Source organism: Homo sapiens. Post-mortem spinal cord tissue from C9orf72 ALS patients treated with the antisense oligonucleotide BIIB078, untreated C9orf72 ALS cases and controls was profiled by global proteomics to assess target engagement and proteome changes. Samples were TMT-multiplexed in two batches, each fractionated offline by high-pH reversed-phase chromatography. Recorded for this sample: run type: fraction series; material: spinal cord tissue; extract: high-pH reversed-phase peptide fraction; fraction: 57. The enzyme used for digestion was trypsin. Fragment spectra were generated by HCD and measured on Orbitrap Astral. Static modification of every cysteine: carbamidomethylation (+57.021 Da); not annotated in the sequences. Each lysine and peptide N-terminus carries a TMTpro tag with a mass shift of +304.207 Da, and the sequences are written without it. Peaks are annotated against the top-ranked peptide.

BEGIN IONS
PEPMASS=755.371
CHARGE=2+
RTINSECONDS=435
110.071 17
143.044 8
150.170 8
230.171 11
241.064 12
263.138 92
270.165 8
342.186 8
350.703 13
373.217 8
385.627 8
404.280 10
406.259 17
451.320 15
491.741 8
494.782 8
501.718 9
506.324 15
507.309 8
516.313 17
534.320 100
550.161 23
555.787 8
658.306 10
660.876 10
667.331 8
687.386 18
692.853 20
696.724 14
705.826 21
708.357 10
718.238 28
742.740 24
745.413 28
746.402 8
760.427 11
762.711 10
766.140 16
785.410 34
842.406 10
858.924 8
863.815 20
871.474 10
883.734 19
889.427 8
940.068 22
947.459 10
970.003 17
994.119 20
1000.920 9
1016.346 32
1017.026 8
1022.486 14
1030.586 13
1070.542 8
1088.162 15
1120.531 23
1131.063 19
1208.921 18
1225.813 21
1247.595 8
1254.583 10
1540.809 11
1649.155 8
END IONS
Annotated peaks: 263.138 = y(2), 406.259 = b(1), 534.320 = b(2), 745.413 = b(4), 1247.595 = b(8), 516.313 = b(2)-H2O, 1070.542 = b(7)-NH3, 506.324 = a(2)
Interpretation: TQPNLDNCPF [low]